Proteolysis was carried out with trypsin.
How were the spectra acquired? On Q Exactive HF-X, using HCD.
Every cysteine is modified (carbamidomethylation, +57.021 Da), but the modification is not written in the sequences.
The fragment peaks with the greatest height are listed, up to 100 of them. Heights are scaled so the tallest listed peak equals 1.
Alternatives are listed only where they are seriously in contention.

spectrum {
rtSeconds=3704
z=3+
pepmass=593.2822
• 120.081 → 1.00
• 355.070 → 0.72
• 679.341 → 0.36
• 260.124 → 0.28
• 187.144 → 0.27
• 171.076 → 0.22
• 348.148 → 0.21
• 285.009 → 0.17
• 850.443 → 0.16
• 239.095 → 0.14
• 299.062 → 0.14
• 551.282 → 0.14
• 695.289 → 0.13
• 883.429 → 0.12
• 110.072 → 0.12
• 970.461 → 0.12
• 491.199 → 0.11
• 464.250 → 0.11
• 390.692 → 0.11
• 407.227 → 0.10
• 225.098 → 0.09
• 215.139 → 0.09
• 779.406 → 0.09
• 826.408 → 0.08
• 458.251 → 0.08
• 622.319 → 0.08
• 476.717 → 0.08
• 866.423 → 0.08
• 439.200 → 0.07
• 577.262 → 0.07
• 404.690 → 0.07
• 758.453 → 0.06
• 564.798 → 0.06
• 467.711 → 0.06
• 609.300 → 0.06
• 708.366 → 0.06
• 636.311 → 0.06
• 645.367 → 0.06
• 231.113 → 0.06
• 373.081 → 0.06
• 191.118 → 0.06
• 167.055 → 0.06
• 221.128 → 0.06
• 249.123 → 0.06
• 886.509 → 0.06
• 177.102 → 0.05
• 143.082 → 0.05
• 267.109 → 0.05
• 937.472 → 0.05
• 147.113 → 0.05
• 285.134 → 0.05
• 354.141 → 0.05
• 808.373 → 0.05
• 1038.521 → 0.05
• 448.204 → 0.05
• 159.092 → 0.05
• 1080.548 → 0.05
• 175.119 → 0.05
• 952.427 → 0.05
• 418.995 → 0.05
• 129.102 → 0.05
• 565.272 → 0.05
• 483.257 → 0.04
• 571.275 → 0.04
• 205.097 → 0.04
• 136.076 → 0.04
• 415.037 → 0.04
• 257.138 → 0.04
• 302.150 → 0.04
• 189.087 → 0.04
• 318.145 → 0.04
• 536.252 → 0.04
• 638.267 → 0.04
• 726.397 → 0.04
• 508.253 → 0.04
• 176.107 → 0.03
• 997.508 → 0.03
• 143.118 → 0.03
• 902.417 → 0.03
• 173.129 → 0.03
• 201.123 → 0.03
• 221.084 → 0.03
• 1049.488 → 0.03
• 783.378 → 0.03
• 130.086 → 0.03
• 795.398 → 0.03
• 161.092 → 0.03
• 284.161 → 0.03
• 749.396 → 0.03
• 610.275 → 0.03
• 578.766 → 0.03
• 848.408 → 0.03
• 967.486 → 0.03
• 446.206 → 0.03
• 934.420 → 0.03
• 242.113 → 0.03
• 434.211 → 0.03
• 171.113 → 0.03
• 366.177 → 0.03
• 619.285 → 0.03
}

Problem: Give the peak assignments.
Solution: 110.072 [Imm-H]; 120.081 [Imm-F]; 129.102 [y1-H2O]; 130.086 [y1-NH3]; 136.076 [Imm-Y]; 143.118 [int(GL-CO)]; 147.113 [y1]; 171.113 [int(GL)]; 173.129 [int(LS-CO)]; 177.102 [int(FG-CO)]; 201.123 [int(LS)]; 205.097 [int(FG)]; 225.098 [b2]; 242.113 [int(SGP)]; 257.138 [int(HF-CO)]; 267.109 [int(HE)]; 285.134 [int(HF)]; 318.145 [int(GPY)]; 348.148 [b6++]; 354.141 [b3]; 404.690 [b7++]; 407.227 [y3]; 439.200 [b8-H2O++]; 448.204 [b8++]; 464.250 [y4]; 467.711 [b9-H2O++]; 476.717 [b9++]; 491.199 [b4]; 551.282 [y5]; 578.766 [b11++]; 610.275 [a5]; 622.319 [y6]; 638.267 [b5]; 679.341 [y7]; 695.289 [b6]; 808.373 [b7]; 826.408 [y8]; 883.429 [y9]; 934.420 [b9-H2O]; 952.427 [b9]; 970.461 [y10]

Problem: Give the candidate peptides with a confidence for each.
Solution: {"SHEHFGLSGFGASGPYK": "99%"}